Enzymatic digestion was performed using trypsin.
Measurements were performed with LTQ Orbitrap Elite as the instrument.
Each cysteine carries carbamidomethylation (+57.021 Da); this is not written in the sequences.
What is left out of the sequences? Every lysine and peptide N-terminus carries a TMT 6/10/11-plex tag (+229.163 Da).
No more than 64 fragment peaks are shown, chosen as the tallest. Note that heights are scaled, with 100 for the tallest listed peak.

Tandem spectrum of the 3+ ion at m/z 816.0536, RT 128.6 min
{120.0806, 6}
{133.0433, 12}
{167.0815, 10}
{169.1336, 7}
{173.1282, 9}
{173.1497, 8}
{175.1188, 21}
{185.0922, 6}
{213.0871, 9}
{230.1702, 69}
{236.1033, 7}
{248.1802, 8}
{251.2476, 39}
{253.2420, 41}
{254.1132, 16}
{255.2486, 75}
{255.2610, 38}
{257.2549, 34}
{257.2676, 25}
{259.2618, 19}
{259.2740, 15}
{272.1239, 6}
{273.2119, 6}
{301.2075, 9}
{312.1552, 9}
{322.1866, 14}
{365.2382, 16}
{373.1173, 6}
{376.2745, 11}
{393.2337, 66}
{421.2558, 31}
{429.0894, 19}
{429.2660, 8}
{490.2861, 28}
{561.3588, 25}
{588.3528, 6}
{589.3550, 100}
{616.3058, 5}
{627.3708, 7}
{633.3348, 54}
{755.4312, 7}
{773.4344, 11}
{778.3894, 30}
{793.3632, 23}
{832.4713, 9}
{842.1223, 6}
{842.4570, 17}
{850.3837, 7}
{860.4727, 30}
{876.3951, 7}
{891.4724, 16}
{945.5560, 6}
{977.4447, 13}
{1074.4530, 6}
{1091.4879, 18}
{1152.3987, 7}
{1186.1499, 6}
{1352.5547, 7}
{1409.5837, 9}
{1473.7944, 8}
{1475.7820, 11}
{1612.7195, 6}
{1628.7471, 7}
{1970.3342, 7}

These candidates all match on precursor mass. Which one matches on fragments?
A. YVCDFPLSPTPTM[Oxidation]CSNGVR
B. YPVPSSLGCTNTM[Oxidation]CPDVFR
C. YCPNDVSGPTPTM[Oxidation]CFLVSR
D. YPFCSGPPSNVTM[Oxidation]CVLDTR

Which one? B, YPVPSSLGCTNTM[Oxidation]CPDVFR. Matched ions (b and y): 2 for A, 10 for B, 2 for C and 3 for D.

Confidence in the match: almost certain, 99%
Interpreted peaks: [(175.1188, "y1"), (322.1866, "y2"), (421.2558, "y3"), (633.3348, "y5"), (793.3632, "y6"), (393.2337, "b1"), (490.2861, "b2"), (589.3550, "b3"), (773.4344, "b5"), (860.4727, "b6"), (616.3058, "y5-NH3"), (977.4447, "y8-CH4SO"), (1091.4879, "y9-CH4SO"), (1409.5837, "y12-CH4SO"), (755.4312, "b5-H2O"), (842.4570, "b6-H2O"), (365.2382, "a1"), (561.3588, "a3"), (832.4713, "a6"), (254.1132, "internal PSS-H2O"), (272.1239, "internal PSS"), (312.1552, "internal PDV"), (373.1173, "internal CPD"), (120.0806, "Imm-F"), (133.0433, "Imm-C(cam)"), (230.1702, "cleaved tag")]